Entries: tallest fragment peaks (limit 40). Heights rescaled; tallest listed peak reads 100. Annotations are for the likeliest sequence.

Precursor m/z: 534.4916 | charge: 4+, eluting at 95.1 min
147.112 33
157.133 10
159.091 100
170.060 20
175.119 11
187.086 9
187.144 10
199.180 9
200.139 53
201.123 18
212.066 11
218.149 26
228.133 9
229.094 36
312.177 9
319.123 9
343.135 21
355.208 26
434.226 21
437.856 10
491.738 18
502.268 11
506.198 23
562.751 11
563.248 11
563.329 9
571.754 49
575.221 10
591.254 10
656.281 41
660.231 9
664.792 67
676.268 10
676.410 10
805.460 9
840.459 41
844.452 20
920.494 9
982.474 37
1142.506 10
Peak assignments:
147.112 y1
159.091 immonium W
200.139 y2-H2O
201.123 y2-NH3
212.066 b2-NH3
218.149 y2
229.094 b2
343.135 b3
355.208 y3
434.226 y7++
491.738 y8++
506.198 b4
562.751 y9-H2O++
563.248 y9-H2O++ M+1
571.754 y9++
575.221 b5-H2O
656.281 y10-NH3++
664.792 y10++
676.268 b6-H2O
982.474 y8
1142.506 y9
Candidate sequences:
- NNNYSTIWC[Carbamidomethyl]N[Deamidated]DHFIHAK | 99%
Molecular formula: C94H131N27O29S; Monoisotopic mass: 2133.9327 Da; Precursor mass error: +2.2 ppm; Explained intensity: 73%; Bonds covered: 10 of 16; Protein's organism: Homo sapiens; Order not shown by the fragments: S5-I7, D11-I14

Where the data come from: The sample derives from Homo sapiens. Sample details: strain: K562; treatment: none (nuclear proteome); extract: nuclear extract, FASP digest; method: label-free, SAX fractionation; fraction: SAX pH 5. The digesting enzyme was trypsin. Precursor fragmentation: HCD.